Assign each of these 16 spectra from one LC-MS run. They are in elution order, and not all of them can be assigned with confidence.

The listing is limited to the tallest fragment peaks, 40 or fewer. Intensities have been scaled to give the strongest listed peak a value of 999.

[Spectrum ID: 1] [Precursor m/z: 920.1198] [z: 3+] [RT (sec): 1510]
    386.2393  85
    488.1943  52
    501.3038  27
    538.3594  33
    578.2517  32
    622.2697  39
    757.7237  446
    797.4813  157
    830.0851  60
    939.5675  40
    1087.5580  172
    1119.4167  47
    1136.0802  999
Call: AAEDTPPATASSDSSSTTAAAAP[Oxidation]AKVPAAK
Conf.: 25%
Other contenders: AAEDTPPATASSDSSSTTAAAAPAKVP[Oxidation]AAK, probability 10%
Precursor neutral mass: 2757.338 Da
Identified fragments, taking the likeliest candidate: {"386.2393": "y4", "797.4813": "y8", "939.5675": "y10", "1087.5580": "y24^2+", "1136.0802": "y25^2+", "488.1943": "b5"}

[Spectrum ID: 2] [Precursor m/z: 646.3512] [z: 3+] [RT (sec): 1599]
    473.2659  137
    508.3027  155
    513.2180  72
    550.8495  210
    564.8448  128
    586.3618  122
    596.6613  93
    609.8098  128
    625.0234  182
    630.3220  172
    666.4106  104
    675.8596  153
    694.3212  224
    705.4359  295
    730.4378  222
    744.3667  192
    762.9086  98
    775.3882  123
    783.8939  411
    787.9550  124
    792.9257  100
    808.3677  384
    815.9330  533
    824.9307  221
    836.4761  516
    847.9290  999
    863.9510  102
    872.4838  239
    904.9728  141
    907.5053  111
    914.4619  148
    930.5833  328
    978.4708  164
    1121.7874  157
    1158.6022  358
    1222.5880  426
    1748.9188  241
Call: KIKTDKPFGINGSM[Oxidation]DLR at M+1
Conf.: 99%
Share of listed intensity explained: 53% | Precursor neutral mass: 1936.032 Da (M+1 peak)
Identified fragments: {"694.3212": "y6", "808.3677": "y7", "978.4708": "y9", "1222.5880": "y11", "783.8939": "y14^2+", "847.9290": "y15^2+", "586.3618": "b5", "508.3027": "b9^2+", "564.8448": "b10^2+", "824.9307": "b15^2+", "630.3220": "y6-CH4SO", "744.3667": "y7-CH4SO", "1158.6022": "y11-CH4SO", "815.9330": "y15-CH4SO^2+"}

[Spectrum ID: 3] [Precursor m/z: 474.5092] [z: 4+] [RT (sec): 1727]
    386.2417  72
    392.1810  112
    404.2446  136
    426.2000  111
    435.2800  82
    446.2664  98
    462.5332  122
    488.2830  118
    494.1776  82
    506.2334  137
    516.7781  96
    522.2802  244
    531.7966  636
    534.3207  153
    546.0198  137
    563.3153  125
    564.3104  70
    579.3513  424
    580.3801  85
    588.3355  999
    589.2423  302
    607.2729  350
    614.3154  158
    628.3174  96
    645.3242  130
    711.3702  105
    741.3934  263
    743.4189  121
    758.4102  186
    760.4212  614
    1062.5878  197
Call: YDLNTIISSKP[Oxidation]KDEKK
Conf.: 70%
Precursor neutral mass: 1894.008 Da
Identified fragments: {"404.2446": "y3", "760.4212": "y6", "488.2830": "y8^2+", "1062.5878": "y9", "531.7966": "y9^2+", "588.3355": "y10^2+", "392.1810": "b3", "506.2334": "b4", "607.2729": "b5", "386.2417": "y3-H2O", "743.4189": "y13-H2O^2+", "614.3154": "internal P[Oxidation]KDEK"}

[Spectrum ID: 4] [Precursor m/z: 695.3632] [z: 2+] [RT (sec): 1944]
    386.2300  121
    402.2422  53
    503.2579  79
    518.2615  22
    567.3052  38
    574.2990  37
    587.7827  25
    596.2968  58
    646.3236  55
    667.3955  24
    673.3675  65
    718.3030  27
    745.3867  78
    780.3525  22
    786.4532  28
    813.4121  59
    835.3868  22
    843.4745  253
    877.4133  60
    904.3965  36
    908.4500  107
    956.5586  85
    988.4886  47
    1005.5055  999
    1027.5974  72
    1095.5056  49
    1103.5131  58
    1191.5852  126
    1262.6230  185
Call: SAGM[Oxidation]AIGIVGDAGVR
Conf.: 99%
Share of listed intensity explained: 20% | Precursor neutral mass: 1388.712 Da
Identified fragments: {"574.2990": "y6", "673.3675": "y7", "786.4532": "y8", "843.4745": "y9", "956.5586": "y10", "1027.5974": "y11", "988.4886": "b11"}

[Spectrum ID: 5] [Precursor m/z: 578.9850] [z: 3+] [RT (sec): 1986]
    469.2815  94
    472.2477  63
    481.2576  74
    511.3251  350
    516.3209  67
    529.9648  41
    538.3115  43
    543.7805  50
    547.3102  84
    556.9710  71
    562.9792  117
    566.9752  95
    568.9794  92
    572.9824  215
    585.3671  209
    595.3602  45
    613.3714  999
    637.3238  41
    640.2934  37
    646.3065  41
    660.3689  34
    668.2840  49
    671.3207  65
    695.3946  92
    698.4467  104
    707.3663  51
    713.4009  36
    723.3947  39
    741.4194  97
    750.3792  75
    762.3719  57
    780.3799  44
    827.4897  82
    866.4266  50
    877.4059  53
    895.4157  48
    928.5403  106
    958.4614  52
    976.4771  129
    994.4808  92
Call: ESAKDIINVKPLIDR plus an aluminium ion in place of three protons (+23.958 Da), site not determined
Conf.: 90%
Precursor neutral mass: 1733.933 Da
Identified fragments: {"516.3209": "y4", "613.3714": "y5", "660.3689": "y11^2+", "668.2840": "b6", "895.4157": "b8", "994.4808": "b9", "723.3947": "b13^2+", "595.3602": "y5-H2O", "469.2815": "y8-NH3^2+", "877.4059": "b8-H2O", "976.4771": "b9-H2O", "640.2934": "a6", "572.9824": "parent-H2O^3+"}

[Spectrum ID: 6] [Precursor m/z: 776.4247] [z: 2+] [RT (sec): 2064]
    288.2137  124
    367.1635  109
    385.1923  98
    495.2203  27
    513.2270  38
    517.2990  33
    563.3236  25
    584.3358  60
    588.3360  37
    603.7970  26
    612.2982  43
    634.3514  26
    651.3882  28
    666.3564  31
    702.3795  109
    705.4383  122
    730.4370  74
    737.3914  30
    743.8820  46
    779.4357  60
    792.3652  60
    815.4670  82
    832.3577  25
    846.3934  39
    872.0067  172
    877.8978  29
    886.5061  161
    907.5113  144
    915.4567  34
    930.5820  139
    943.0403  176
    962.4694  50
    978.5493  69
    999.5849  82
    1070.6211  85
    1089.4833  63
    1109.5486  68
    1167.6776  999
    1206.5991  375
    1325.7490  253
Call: PESAPALALNAQIEK
Conf.: 99%
Share of listed intensity explained: 49% | Precursor neutral mass: 1550.835 Da
Identified fragments: {"517.2990": "y4", "588.3360": "y5", "702.3795": "y6", "815.4670": "y7", "886.5061": "y8", "999.5849": "y9", "1070.6211": "y10", "1167.6776": "y11", "584.3358": "y11^2+", "1325.7490": "y13", "666.3564": "b7", "737.3914": "b8", "367.1635": "b4-H2O"}

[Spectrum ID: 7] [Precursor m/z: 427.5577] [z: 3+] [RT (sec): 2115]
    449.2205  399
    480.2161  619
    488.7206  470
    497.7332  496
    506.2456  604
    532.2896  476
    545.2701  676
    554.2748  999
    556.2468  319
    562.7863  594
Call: GVLNDLLDNRK, carrying an aluminium ion in place of three protons (+23.958 Da) at an undetermined site
Conf.: 40%
Precursor neutral mass: 1279.651 Da
Identified fragments: {"532.2896": "y4", "449.2205": "y7^2+", "506.2456": "y8^2+", "562.7863": "y9^2+", "497.7332": "y8-NH3^2+", "554.2748": "y9-NH3^2+"}

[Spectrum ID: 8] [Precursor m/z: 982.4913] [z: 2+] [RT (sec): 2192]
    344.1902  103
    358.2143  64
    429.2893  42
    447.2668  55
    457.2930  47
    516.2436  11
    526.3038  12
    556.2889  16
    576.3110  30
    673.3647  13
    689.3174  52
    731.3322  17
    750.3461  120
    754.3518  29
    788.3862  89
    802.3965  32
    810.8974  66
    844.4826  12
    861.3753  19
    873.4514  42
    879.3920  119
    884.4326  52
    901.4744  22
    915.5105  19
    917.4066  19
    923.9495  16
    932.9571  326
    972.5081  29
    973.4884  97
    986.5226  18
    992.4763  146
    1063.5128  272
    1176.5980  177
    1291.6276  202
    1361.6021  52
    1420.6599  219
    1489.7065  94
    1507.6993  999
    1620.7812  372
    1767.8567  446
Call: VPFISEDIALEC[Carbamidomethyl]E[Methyl]GKDK
Conf.: 65%
Other contenders: VPFISEDIALEC[Carbamidomethyl]EGKD[Methyl]K, probability 10%; VPFISEDIALEC[Carbamidomethyl]EGK[Methyl]DK, probability 5%; VPFISEDIALE[Methyl]C[Carbamidomethyl]EGKDK, probability 5%
Organism: Arabidopsis thaliana | Precursor neutral mass: 1962.968 Da
Identified fragments, taking the likeliest candidate: {"750.3461": "y6", "879.3920": "y7", "992.4763": "y8", "1063.5128": "y9", "1176.5980": "y10", "1291.6276": "y11", "1420.6599": "y12", "1507.6993": "y13", "754.3518": "y13^2+", "1620.7812": "y14", "810.8974": "y14^2+", "1767.8567": "y15", "884.4326": "y15^2+", "932.9571": "y16^2+", "673.3647": "b6", "788.3862": "b7", "901.4744": "b8", "972.5081": "b9", "861.3753": "y7-H2O", "923.9495": "y16-H2O^2+", "526.3038": "b5-H2O", "973.4884": "parent-H2O^2+", "358.2143": "internal PFI", "689.3174": "internal PFISED"}

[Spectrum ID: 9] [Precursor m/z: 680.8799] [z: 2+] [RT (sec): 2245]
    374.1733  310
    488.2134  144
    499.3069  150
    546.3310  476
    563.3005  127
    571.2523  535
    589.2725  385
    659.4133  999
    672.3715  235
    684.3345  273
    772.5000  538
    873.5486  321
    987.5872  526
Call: YD[Dehydrated]LNTIISSKPK
Conf.: 40%
Precursor neutral mass: 1359.745 Da
Identified fragments: {"546.3310": "y5", "659.4133": "y6", "772.5000": "y7", "873.5486": "y8", "987.5872": "y9", "374.1733": "b3", "488.2134": "b4", "589.2725": "b5", "571.2523": "b5-H2O", "684.3345": "b6-H2O", "672.3715": "parent-NH3^2+"}

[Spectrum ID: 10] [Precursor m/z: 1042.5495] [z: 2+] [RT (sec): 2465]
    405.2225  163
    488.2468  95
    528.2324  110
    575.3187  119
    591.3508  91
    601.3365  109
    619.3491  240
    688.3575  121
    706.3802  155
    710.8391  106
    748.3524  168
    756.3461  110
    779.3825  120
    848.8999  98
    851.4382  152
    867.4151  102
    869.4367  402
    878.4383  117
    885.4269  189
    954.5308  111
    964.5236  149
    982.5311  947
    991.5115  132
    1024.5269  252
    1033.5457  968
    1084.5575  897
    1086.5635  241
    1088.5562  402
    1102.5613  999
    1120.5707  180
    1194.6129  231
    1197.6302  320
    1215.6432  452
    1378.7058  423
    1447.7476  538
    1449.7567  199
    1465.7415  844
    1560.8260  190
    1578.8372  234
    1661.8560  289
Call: not identified
Precursor neutral mass: 2083.084 Da

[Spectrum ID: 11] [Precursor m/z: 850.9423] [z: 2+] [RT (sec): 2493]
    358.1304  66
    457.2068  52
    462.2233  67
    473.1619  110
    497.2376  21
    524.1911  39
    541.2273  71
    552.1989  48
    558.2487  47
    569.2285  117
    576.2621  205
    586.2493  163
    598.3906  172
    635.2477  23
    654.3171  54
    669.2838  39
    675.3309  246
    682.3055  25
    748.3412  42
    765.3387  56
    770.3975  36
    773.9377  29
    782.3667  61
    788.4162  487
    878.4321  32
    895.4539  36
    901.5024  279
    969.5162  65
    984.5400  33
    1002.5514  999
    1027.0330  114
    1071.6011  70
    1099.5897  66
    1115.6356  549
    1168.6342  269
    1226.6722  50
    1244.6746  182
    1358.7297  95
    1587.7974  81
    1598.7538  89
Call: IS[Formyl]NNEITILVNDAEK
Conf.: 85%
Share of listed intensity explained: 74% | Organism: Arabidopsis thaliana | Precursor neutral mass: 1699.870 Da
Identified fragments: {"462.2233": "y4", "576.2621": "y5", "675.3309": "y6", "788.4162": "y7", "901.5024": "y8", "1002.5514": "y9", "1115.6356": "y10", "1244.6746": "y11", "1358.7297": "y12", "1587.7974": "y14", "457.2068": "b4", "586.2493": "b5", "558.2487": "y5-H2O", "770.3975": "y7-H2O", "984.5400": "y9-H2O", "1226.6722": "y11-H2O", "569.2285": "b5-NH3", "682.3055": "b6-NH3", "782.3667": "b7-H2O", "895.4539": "b8-H2O", "473.1619": "internal S[Formyl]NNE"}

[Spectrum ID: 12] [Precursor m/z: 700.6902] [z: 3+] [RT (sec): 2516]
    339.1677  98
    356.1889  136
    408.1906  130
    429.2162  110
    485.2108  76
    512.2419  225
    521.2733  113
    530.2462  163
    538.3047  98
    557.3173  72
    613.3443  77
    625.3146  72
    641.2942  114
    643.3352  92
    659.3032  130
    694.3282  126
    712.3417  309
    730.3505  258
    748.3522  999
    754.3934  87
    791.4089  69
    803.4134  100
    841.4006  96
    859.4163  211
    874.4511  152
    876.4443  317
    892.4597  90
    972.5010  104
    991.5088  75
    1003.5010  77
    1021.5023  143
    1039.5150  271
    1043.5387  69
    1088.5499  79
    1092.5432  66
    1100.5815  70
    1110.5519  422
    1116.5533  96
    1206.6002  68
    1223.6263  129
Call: QVQC[Propionamide]ISFIAYKPPSFTEA
Conf.: 90%
Share of listed intensity explained: 67% | Precursor neutral mass: 2099.049 Da
Identified fragments: {"748.3522": "y7", "876.4443": "y8", "1039.5150": "y9", "1110.5519": "y10", "1223.6263": "y11", "356.1889": "b3", "530.2462": "b4", "643.3352": "b5", "730.3505": "b6", "1021.5023": "y9-H2O", "1092.5432": "y10-H2O", "339.1677": "b3-NH3", "625.3146": "b5-H2O", "712.3417": "b6-H2O", "859.4163": "b7-H2O", "972.5010": "b8-H2O", "1043.5387": "b9-H2O", "1206.6002": "b10-H2O", "429.2162": "internal PPSF", "659.3032": "internal PPSFTE"}

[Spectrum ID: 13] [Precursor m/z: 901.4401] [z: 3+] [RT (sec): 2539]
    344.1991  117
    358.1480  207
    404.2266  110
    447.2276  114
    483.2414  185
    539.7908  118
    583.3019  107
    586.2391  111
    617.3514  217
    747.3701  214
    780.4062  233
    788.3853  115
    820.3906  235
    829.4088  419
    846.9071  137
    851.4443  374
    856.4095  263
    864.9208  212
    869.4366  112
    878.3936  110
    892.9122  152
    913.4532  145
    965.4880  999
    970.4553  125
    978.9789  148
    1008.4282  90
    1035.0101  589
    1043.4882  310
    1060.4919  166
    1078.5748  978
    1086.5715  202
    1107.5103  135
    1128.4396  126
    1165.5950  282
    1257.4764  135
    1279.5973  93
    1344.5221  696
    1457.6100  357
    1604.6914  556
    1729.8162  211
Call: [Carbamidomethyl]-FAKVNYANISTNNYALDEVEEVAA
Conf.: 30%
Other contenders: FAK[Carbamidomethyl]VNYANISTNNYALDEVEEVAA, probability 5%
Precursor neutral mass: 2701.298 Da
Identified fragments, taking the likeliest candidate: {"404.2266": "b3", "617.3514": "b5", "780.4062": "b6", "851.4443": "b7", "965.4880": "b8", "483.2414": "b8^2+", "1078.5748": "b9", "539.7908": "b9^2+", "1165.5950": "b10", "583.3019": "b10^2+", "829.4088": "b14^2+", "864.9208": "b15^2+", "978.9789": "b17^2+", "1043.4882": "b18^2+", "820.3906": "b14-H2O^2+", "856.4095": "b15-NH3^2+", "970.4553": "b17-NH3^2+"}

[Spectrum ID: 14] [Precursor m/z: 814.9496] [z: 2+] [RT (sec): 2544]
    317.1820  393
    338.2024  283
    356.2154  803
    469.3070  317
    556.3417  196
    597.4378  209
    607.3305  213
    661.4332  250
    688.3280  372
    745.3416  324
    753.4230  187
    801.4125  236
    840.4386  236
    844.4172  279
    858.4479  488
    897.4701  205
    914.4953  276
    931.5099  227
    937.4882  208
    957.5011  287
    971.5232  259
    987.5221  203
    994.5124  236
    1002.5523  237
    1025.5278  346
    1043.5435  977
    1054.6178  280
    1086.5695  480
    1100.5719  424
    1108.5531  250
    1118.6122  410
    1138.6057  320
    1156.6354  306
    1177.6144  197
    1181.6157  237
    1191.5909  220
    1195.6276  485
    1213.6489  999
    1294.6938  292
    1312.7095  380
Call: EIILSTNSGQIGVLAN
Conf.: 99%
Share of listed intensity explained: 53% | Organism: Arabidopsis thaliana | Precursor neutral mass: 1627.885 Da
Identified fragments: {"317.1820": "y3", "356.2154": "b3", "469.3070": "b4", "556.3417": "b5", "858.4479": "b8", "1043.5435": "b10", "1156.6354": "b11", "1213.6489": "b12", "1312.7095": "b13", "338.2024": "b3-H2O", "753.4230": "b7-H2O", "840.4386": "b8-H2O", "897.4701": "b9-H2O", "1025.5278": "b10-H2O", "1138.6057": "b11-H2O", "1195.6276": "b12-H2O", "1294.6938": "b13-H2O"}

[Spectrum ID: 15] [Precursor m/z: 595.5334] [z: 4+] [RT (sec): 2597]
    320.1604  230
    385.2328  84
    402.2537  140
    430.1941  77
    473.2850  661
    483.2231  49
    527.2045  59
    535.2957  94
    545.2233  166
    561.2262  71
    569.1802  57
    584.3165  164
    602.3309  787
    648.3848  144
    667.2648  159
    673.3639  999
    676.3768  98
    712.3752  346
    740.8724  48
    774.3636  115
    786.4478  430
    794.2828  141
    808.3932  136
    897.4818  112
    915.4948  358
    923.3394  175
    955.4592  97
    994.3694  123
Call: NSDIDPQEAQQTLEIAEANLR with an aluminium ion in place of three protons (+23.958 Da) (unlocalised)
Conf.: 90%
Organism: Arabidopsis thaliana | Precursor neutral mass: 2378.104 Da
Identified fragments: {"402.2537": "y3", "473.2850": "y4", "602.3309": "y5", "673.3639": "y6", "786.4478": "y7", "915.4948": "y8", "430.1941": "b4", "569.1802": "b5", "794.2828": "b7", "923.3394": "b8", "994.3694": "b9", "584.3165": "y5-H2O", "897.4818": "y8-H2O"}

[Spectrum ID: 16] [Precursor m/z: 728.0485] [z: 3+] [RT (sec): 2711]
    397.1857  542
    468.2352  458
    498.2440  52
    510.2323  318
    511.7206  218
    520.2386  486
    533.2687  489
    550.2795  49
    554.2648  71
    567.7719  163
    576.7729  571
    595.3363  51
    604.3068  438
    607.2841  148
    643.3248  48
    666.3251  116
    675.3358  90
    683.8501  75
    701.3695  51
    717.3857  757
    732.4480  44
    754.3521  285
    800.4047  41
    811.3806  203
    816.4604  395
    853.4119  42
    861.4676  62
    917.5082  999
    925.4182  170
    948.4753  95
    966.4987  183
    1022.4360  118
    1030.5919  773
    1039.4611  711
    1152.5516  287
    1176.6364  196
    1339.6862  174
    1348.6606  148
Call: H[Carbamidomethyl]LSDPFGNNLLTVIAGTAER
Conf.: 60%
Other contenders: HLSD[Carbamidomethyl]PFGNNLLTVIAGTAER, probability 5%; [Carbamidomethyl]-HLSDPFGNNLLTVIAGTAER, probability 5%
Precursor neutral mass: 2181.124 Da
Identified fragments, taking the likeliest candidate: {"533.2687": "y5", "604.3068": "y6", "717.3857": "y7", "816.4604": "y8", "917.5082": "y9", "1030.5919": "y10", "510.2323": "b4", "607.2841": "b5", "754.3521": "b6", "811.3806": "b7", "925.4182": "b8", "1039.4611": "b9", "520.2386": "b9^2+", "1152.5516": "b10", "576.7729": "b10^2+", "683.8501": "b12^2+", "397.1857": "b7-H2O^2+", "1022.4360": "b9-NH3", "511.7206": "b9-NH3^2+", "567.7719": "b10-H2O^2+", "1348.6606": "b12-H2O", "675.3358": "b12-NH3^2+", "643.3248": "internal PFGNNL"}

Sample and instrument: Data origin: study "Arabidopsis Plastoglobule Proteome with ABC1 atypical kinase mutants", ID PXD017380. Source organism: Arabidopsis thaliana. Sample conditions: strain: Col-0; time: 2.5 weeks growth; medium: soil, 16 hour photoperiod. Proteolytic enzyme: trypsin. Mass spectrometer used: Q Exactive.